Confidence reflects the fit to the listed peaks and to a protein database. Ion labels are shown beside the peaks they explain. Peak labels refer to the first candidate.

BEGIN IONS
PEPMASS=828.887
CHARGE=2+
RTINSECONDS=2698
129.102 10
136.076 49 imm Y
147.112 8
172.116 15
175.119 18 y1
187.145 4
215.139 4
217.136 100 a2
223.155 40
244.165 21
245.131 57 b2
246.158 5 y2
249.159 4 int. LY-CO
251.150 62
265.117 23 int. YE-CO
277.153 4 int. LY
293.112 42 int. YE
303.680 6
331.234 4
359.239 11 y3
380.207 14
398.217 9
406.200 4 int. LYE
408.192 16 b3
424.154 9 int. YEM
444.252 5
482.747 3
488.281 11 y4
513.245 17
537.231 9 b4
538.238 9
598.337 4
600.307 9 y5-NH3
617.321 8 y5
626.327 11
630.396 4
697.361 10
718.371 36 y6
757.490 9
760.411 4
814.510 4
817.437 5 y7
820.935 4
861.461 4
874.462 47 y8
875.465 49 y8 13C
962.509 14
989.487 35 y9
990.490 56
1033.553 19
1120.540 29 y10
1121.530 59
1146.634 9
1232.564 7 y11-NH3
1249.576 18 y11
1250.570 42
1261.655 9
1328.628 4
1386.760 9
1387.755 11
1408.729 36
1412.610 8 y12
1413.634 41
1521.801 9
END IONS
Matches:
* MLYEMDGVTEELAR - 99%
PTMs: none | Monoisotopic mass: 1655.7535 Da | Share of listed intensity explained: 50% | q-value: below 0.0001

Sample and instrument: The sample analysed here came from Burkholderia sp. H5.7(2011). Conditions of this sample: strain: SRS-46; genome: SAMN08567954; material: cells; treatment: untreated (no uranium); dose: 0 µM uranium; time: 1 day; medium: 4 M medium with 0.04% yeast extract. Proteins were proteolysed with trypsin. For these measurements the instrument was Q Exactive.